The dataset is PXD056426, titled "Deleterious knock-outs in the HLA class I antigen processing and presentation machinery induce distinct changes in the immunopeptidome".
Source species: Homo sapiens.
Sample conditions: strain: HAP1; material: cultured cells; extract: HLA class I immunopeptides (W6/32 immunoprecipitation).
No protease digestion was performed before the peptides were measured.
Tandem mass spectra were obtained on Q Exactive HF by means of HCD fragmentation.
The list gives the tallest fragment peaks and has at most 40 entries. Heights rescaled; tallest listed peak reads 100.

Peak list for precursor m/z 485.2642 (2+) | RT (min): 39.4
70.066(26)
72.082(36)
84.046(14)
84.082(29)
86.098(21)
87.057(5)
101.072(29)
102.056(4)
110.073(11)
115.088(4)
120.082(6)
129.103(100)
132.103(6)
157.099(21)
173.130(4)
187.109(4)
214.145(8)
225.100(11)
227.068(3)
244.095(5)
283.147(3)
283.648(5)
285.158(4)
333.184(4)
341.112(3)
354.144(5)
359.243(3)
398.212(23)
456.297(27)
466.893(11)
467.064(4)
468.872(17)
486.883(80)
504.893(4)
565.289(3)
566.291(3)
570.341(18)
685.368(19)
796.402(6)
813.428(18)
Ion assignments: y1 (132.10); y3 (359.24); y4 (456.30); y5 (570.34); y6 (685.37); y7 (813.43); b2 (157.10); b3 (285.16); y7-NH3 (796.40); y7-H2O++ (398.21); a2 (129.10); int. QD (244.10); immonium P (70.07); immonium V (72.08); immonium Q-NH3 (84.05); immonium L/I (86.10); immonium N (87.06); immonium Q (101.07)
Call: GVQDNPRAL
Confidence: 99%
Elemental formula: C40H68N14O14 | Calculated mass: 968.5039 Da | Error: +10.2 ppm | Explained intensity: 63% | Backbone bonds with an ion: 6 of 8 | Protein match: Centrosomal protein of 89 kDa (CEP89, Q96ST8) | Position in protein: 744-752 | Taxon: Homo sapiens | Precursor neutral mass: 968.514 Da